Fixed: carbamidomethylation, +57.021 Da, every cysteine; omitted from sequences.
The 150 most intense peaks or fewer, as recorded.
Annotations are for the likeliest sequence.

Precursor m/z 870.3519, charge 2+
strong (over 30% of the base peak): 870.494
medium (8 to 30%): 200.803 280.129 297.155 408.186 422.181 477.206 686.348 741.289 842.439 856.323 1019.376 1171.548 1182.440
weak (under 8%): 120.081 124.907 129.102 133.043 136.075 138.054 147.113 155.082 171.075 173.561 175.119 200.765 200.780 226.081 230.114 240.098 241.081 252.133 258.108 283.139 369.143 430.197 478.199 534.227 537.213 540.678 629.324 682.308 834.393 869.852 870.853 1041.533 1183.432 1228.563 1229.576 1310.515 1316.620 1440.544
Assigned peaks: 175.119 y(1)+ | 422.181 y(3)+ | 537.213 y(4)+ | 741.289 y(6)+ | 856.323 y(7)+ | 1019.376 y(8)+ | 1182.440 y(9)+ | 1310.515 y(10)+ | 430.197 b(4)+ | 155.082 b(2)-H2O+ | 283.139 b(3)-H2O+ | 230.114 int. TQ | 240.098 int. QE-H2O | 258.108 int. QE | 120.081 imm(F) | 133.043 imm(C(cam)) | 136.075 imm(Y)
Hits:
* ATQEQYYN(deam)GFDCSR	very high
Modifications: deamidation on N8; Elemental formula: C73H102N20O28S; Bonds covered: 8 of 13; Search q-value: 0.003; Taxon: Apis mellifera; Observed mass: 1738.689 Da

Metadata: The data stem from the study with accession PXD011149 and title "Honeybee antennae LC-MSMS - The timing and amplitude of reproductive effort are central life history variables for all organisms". The sample was obtained from Apis mellifera. Proteolytic enzyme: trypsin. For these measurements the instrument was Q Exactive.